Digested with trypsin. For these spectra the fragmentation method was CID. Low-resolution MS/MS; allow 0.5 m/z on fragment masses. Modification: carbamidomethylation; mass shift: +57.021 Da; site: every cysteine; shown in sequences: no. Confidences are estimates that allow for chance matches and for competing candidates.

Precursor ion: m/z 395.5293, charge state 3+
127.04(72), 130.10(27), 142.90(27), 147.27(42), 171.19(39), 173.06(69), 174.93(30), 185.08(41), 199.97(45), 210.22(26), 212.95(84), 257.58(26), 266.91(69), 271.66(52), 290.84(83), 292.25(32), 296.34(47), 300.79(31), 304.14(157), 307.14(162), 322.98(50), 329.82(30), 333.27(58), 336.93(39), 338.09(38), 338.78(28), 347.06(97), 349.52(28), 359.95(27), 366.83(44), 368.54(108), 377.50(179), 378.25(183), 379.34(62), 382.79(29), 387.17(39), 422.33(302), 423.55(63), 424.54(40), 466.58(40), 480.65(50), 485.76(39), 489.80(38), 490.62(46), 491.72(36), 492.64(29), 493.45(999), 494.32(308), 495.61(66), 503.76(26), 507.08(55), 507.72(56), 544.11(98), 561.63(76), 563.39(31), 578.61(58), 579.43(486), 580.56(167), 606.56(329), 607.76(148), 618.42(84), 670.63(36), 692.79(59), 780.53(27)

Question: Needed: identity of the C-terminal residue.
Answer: It is lysine (K).

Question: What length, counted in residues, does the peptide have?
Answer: Residue count: 11.

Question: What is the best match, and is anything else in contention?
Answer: GDGHIVLADCK - firm

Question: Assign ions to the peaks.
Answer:
147.27: y1
173.06: b2
304.14: y5^2
307.14: y2
347.06: b7^2
422.33: y3
493.45: y4
494.32: y4 iso1
579.43: b6
580.56: b6 iso1
606.56: y5

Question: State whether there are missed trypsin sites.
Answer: Zero.

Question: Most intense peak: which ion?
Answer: The ion observed at m/z 493.45 is y4. It represents the last 4 residues (ADCK), charge 1+.

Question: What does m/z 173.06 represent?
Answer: The peak at m/z 173.06 is assigned to b2, which represents the first 2 residues (GD), charge 1+.